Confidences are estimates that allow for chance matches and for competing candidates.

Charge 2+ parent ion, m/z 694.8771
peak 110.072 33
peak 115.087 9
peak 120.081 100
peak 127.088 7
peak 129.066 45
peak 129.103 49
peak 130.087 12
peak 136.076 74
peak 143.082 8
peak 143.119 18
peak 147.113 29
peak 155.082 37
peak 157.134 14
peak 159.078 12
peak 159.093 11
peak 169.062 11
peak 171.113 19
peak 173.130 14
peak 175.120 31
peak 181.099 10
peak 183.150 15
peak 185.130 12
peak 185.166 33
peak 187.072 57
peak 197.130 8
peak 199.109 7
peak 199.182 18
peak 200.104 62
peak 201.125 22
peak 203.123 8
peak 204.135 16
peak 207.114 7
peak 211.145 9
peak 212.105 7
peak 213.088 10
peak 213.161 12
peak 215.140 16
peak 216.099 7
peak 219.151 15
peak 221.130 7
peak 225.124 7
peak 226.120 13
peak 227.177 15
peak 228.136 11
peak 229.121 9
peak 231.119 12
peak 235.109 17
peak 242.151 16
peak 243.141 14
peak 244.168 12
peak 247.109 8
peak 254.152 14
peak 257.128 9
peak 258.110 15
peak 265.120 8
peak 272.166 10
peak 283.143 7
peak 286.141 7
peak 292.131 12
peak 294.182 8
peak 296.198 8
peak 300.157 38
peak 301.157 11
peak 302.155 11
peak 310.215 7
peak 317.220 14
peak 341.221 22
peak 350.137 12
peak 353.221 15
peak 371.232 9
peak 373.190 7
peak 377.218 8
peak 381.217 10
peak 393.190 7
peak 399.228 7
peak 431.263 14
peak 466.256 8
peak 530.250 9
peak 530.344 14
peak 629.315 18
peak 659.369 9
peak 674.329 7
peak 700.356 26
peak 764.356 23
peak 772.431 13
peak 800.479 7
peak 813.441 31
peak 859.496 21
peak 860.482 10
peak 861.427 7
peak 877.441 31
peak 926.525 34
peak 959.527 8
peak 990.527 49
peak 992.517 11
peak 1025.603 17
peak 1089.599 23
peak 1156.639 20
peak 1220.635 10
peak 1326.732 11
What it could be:
1. EGLVMSLEVNIGK: 0.50
2. EGLVMSLEVNLGK: 0.50
These differ only by I and L, which have the same mass.
Explained peaks under the best match: {"y1": 147.113, "y2": 204.135, "y3": 317.220, "y4": 431.263, "y6": 659.369, "y8": 859.496, "y9": 990.527, "y10": 1089.599, "b2": 187.072, "b3": 300.157, "b4": 399.228, "y1-H2O": 129.103, "y1-NH3": 130.087, "b2-H2O": 169.062, "b4-H2O": 381.217, "a2": 159.078, "a4": 371.232}

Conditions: Digested with trypsin. Fragmentation type: HCD.